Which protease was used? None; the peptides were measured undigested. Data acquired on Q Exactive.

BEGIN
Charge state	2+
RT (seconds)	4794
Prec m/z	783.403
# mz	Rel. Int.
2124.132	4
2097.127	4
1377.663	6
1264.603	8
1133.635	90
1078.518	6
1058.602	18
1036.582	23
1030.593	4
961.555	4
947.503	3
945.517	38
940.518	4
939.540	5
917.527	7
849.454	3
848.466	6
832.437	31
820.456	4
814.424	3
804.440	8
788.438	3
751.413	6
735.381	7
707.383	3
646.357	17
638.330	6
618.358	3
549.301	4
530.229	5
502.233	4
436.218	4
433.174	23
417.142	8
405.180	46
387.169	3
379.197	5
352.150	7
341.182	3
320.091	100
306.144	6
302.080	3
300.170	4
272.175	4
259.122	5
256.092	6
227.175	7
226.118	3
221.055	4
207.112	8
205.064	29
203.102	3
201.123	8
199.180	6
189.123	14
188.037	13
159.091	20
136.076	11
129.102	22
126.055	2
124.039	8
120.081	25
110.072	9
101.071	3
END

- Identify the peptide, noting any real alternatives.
  GM(+15.99)DIPPPSGPLWILG
P(correct): 0.99
Alternatives: none in contention

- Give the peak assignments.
  159.091 -> imm W | 189.123 -> y2 | 199.180 -> int(IL-28) | 205.064 -> b2 | 227.175 -> int(IL) | 256.092 -> b3-64 | 272.175 -> int(LW-28) | 300.170 -> int(LW) | 302.080 -> b3-18 | 320.091 -> b3 | 379.197 -> int(PPPS) | 405.180 -> a4 | 433.174 -> b4 | 436.218 -> int(PPPSG) | 502.233 -> a5 | 530.229 -> b5 | 549.301 -> int(PPSGPL) | 638.330 -> int(PSGPLW) | 1036.582 -> y10 | 1078.518 -> b11 | 1133.635 -> y11 | 1264.603 -> b12

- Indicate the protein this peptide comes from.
  Cathepsin D (Ctsd, P18242), residues 370 to 384.